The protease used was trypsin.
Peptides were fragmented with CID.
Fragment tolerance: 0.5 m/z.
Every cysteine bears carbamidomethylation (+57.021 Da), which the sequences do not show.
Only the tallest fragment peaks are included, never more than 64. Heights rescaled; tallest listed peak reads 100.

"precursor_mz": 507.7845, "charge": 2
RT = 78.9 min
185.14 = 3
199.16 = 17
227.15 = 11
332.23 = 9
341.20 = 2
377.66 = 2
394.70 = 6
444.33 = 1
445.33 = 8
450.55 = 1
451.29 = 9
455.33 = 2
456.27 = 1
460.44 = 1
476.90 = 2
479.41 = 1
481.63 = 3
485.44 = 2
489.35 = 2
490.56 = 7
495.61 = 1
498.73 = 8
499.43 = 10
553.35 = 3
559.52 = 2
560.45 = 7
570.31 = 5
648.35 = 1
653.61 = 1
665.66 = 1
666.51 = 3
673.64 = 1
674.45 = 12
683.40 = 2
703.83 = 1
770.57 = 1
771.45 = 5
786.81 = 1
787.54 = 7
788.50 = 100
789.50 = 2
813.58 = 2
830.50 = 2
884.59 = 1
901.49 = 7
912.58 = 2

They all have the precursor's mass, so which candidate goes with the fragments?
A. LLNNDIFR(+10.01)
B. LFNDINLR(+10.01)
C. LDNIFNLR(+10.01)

Answer: A
Matches (b and y ions) = 15 for A, 6 for B and 7 for C.

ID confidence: 0.99
Assignments:
185.14,y1
332.23,y2
445.33,y3
560.45,y4
674.45,y5
788.50,y6
394.70,y6++
901.49,y7
451.29,y7++
227.15,b2
341.20,b3
455.33,b4
570.31,b5
683.40,b6
830.50,b7
771.45,y6-NH3
553.35,b5-NH3
666.51,b6-NH3
813.58,b7-NH3
199.16,a2
498.73,prec-H2O++
789.50,y6 13C